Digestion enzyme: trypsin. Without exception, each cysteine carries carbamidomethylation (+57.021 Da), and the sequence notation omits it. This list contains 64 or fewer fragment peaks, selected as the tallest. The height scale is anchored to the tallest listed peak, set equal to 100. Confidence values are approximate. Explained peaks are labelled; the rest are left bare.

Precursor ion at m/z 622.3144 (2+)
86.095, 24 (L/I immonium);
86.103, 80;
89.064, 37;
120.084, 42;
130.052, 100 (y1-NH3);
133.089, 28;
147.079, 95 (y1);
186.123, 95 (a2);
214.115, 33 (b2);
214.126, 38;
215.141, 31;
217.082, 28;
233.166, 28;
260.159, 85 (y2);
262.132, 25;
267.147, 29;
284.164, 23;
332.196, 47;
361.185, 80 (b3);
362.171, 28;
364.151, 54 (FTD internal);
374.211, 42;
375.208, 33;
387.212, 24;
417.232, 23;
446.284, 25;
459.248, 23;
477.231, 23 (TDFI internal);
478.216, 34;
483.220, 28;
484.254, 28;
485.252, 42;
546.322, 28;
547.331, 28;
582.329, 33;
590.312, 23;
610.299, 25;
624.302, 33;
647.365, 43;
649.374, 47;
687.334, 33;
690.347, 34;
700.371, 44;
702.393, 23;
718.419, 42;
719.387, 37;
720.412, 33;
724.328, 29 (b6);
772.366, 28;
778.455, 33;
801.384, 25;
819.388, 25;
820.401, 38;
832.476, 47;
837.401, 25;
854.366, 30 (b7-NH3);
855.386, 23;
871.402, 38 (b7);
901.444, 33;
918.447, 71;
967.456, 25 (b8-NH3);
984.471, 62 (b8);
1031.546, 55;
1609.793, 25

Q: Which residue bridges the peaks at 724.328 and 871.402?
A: The gap amounts to 147.074; the matching residue is phenylalanine (F) at residue mass 147.068.

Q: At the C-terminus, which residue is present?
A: Q, that is, glutamine.

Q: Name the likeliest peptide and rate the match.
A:
1) NVFFTDFIIQ (prob. 0.99)

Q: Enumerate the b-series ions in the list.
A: b2, b3, b6, b7 and b8.

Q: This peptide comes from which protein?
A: Flagellar protein FliL (fliL, A0AB37V1A8, Helicobacter pylori), residues 174 to 183.

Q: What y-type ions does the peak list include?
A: y1 and y2.